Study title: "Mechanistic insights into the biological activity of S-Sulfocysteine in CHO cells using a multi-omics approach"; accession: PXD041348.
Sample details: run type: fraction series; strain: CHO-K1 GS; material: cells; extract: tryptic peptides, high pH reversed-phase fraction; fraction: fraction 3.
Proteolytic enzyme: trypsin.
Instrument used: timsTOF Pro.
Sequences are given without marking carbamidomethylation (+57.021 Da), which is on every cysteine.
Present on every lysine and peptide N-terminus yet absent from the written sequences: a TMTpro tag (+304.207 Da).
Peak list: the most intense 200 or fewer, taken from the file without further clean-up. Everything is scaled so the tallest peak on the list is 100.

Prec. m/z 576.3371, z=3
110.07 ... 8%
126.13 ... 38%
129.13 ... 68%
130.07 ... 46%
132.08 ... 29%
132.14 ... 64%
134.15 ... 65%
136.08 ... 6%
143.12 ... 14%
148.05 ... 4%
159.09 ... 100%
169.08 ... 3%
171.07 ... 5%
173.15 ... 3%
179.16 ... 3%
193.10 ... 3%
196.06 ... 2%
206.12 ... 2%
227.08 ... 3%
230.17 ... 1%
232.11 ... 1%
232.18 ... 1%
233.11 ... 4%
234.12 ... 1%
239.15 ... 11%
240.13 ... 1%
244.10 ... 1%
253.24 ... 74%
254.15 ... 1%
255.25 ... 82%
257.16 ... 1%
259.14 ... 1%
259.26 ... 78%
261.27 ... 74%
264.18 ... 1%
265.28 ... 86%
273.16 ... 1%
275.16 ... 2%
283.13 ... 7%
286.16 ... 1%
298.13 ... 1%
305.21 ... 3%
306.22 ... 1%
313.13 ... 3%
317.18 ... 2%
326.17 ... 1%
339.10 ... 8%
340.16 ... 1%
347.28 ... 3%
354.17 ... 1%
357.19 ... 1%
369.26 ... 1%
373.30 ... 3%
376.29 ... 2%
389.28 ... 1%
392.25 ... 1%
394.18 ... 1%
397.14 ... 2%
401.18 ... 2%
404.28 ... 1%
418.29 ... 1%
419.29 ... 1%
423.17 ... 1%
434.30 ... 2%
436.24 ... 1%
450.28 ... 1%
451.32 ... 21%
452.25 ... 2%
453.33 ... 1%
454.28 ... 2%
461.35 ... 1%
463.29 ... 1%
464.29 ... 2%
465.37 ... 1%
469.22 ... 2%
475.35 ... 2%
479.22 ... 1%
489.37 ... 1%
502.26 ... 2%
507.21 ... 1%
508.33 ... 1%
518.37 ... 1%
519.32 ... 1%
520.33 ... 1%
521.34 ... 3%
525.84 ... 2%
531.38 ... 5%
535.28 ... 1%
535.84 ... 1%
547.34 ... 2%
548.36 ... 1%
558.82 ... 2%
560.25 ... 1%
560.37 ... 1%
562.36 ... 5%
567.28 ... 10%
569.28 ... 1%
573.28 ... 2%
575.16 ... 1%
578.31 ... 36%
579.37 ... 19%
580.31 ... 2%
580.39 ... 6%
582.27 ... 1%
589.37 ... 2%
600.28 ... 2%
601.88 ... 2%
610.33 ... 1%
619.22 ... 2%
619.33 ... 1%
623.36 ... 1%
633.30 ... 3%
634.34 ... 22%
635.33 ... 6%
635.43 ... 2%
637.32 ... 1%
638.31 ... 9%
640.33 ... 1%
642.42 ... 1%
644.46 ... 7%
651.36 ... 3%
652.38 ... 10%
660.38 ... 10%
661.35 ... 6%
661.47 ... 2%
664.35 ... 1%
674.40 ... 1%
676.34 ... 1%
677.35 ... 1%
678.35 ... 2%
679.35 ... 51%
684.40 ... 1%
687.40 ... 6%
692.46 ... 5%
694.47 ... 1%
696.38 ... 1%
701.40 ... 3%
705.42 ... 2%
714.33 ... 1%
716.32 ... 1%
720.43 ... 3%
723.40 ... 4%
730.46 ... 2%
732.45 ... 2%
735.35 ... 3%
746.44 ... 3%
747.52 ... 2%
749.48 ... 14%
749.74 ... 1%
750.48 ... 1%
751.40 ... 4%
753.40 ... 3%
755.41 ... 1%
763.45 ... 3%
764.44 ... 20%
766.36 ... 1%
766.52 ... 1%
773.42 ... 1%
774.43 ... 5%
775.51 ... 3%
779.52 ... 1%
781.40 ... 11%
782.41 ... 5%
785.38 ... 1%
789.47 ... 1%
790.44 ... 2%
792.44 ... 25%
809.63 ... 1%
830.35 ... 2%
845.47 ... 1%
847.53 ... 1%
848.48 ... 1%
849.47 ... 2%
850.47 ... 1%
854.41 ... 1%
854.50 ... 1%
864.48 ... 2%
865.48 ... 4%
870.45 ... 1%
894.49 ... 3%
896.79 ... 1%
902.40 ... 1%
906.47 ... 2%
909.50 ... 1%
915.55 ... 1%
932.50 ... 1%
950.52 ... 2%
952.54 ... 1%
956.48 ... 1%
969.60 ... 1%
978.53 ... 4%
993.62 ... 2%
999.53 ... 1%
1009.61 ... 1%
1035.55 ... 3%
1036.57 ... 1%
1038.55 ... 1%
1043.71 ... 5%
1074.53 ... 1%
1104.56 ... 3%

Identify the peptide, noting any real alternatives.
SADTLWGIQK
Certainty: 0.99

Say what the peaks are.
451.32 -> y1+ +K, 579.37 -> y2+ +Q, 692.46 -> y3+ +I, 749.48 -> y4+ +G, 392.25 -> b1+ +S, 463.29 -> b2+ +A, 578.31 -> b3+ +D, 679.35 -> b4+ +T, 792.44 -> b5+ +L, 978.53 -> b6+ +W, 1035.55 -> b7+ +G, 434.30 -> y1-NH3+, 732.45 -> y4-NH3+, 661.35 -> b4-H2O+, 774.43 -> b5-H2O+, 651.36 -> a4+, 764.44 -> a5+, 950.52 -> a6+, 357.19 -> int LWG, 159.09 -> Imm-W, 305.21 -> cleaved tag, 126.13 -> tag reporter, 129.13 -> tag reporter, 132.14 -> tag reporter, 134.15 -> tag reporter, 306.22 -> cleaved tag isotope, 750.48 -> y4+ isotope

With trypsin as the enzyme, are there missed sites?
Count: 0.